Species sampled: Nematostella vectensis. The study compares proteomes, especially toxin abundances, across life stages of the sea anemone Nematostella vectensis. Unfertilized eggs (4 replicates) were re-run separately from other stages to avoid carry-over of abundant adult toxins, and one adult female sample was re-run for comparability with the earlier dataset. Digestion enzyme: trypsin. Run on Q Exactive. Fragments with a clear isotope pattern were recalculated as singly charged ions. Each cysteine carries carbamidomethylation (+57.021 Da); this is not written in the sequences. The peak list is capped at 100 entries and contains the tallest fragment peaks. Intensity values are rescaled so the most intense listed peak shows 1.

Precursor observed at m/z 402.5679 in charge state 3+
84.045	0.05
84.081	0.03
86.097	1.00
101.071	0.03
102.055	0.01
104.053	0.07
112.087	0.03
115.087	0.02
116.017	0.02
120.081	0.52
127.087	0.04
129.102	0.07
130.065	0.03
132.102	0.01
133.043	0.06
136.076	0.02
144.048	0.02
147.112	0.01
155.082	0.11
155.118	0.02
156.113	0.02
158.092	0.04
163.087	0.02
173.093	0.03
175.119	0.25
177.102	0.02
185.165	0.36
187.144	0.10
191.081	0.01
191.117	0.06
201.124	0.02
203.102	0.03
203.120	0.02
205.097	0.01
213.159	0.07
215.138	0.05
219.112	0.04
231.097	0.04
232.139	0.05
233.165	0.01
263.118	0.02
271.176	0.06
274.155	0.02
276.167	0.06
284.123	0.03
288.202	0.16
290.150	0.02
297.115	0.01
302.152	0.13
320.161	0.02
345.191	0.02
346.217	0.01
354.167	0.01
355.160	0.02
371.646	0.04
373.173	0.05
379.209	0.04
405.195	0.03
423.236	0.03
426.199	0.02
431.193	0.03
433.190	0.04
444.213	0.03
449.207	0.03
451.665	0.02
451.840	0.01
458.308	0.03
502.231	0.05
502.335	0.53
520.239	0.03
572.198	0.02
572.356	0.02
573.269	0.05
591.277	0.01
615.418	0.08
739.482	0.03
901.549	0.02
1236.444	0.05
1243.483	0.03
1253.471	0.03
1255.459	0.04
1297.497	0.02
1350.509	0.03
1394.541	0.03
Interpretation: FATEAAITILR
Certainty: 0.99
PTMs: none
Theoretical neutral mass: 1204.6816 Da
Matched intensity: 66%
Precursor neutral mass: 1204.682 Da
Residues the ladder does not order: F1-A2, T8-I9
Assigned peaks:
84.045: E-H2O immonium
86.097: L/I immonium
102.055: E immonium
112.087: R-NH3 immonium
120.081: F immonium
155.082: internal AT-H2O
158.092: y1-NH3
173.093: internal AT
175.119: y1
187.144: internal IT-CO
191.117: a2
203.102: internal TE-CO
215.138: internal IT
219.112: b2
231.097: internal TE
271.176: y2-NH3
288.202: y2
302.152: b3-H2O
320.161: b3
373.173: internal ATEA
431.193: b4-H2O
449.207: b4
502.231: b5-H2O
502.335: y4
520.239: b5
573.269: b6-H2O
591.277: b6
615.418: y5
739.482: y7-H2O